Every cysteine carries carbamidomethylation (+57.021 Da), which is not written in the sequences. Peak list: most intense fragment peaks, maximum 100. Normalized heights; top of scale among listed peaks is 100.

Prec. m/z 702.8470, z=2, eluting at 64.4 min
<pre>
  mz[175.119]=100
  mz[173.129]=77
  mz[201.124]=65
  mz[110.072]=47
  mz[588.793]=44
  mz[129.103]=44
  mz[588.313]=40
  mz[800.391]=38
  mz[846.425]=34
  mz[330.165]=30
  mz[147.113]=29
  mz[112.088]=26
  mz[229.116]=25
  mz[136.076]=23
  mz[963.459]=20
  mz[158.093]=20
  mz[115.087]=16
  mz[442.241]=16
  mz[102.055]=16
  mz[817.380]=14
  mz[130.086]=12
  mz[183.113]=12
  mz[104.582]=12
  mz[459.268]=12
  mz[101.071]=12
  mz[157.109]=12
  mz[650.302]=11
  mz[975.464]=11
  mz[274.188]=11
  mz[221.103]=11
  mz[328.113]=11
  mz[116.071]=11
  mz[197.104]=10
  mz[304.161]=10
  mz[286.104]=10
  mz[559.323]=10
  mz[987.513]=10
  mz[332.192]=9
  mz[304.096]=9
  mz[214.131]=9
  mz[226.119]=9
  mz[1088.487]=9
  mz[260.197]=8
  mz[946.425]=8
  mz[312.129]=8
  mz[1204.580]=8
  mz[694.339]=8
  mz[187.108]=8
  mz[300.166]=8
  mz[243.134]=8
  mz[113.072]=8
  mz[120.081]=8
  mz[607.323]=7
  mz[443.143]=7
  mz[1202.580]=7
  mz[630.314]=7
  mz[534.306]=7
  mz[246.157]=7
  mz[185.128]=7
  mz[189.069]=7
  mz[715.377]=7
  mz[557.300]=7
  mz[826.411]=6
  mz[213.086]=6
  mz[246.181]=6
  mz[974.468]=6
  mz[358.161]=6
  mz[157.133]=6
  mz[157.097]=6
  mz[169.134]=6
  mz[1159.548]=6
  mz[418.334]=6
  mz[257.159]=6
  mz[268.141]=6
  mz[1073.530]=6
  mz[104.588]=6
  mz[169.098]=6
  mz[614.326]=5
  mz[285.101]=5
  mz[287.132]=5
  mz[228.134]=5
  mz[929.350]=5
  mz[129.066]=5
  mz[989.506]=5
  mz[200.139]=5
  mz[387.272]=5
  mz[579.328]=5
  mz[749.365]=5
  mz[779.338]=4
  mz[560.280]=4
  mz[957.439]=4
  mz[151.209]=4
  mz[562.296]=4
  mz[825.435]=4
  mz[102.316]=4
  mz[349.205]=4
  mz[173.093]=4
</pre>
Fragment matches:
y1 175.119
a2 201.124
y11++ 588.793
y6 588.313
y8 800.391
imm R-NH3 112.088
b2 229.116
imm Y 136.076
y9 963.459
y1-NH3 158.093
b4 442.241
imm E 102.055
b7 817.380
y5 459.268
y1-H2O 157.109
b10 1088.487
b8 946.425
parent-NH3++ 694.339
y3-NH3 300.166
y2 246.157
b11 1159.548
y10++ 560.280
Match: LDGRYPDEAAAAR (prob. 99%)
Modified residues: none
Theoretical neutral mass: 1403.6793 Da
Share of listed intensity explained: 40%
Backbone bonds with an ion: 9 of 12
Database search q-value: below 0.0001
Organism: Bordetella bronchiseptica
Precursor neutral mass: 1403.679 Da
Order taken from the database: L1-D2, P6-D7

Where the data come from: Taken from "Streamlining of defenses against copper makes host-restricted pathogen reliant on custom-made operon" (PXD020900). Sample: Bordetella bronchiseptica. Sample details: material: cells; medium: Stainer-Scholte medium. Protease for the digest: trypsin. The mass spectrometer used for acquisition was Q Exactive.